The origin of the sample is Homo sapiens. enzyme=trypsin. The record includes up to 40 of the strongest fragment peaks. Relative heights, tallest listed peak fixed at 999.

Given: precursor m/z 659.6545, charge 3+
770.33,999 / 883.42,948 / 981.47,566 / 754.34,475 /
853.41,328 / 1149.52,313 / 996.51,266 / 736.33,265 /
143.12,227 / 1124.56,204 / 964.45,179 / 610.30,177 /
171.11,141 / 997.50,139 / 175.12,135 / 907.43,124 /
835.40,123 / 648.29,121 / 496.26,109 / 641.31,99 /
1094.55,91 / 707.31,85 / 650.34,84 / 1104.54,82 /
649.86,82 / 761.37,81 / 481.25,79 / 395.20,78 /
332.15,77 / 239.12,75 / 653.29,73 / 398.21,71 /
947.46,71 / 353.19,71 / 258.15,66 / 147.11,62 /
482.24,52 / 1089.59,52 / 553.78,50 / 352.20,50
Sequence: THLEGDTVQIIC[+57.0215]NTGYR
Posterior probability: 99%
Molecular formula: C83H133N25O29S | Theoretical neutral mass: 1975.9422 Da | Precursor error: -0.3 ppm | Intensity explained: 72% | Cleavages seen: 13 of 16 | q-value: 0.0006 | Observed mass: 1975.942 Da
Labelled peaks:
y(1)	175.12
b(2)	239.12
b(3)	352.20
y(3)	395.20
b(4)	481.25
b(9)-H2O 2+	482.24
y(4)	496.26
y(9)-H2O 2+	553.78
y(5)	610.30
b(6)	653.29
b(7)-H2O	736.33
b(7)	754.34
y(6)	770.33
b(8)-H2O	835.40
b(8)	853.41
y(7)	883.42
b(9)-NH3	964.45
b(9)	981.47
y(8)	996.51
b(10)	1094.55
y(9)	1124.56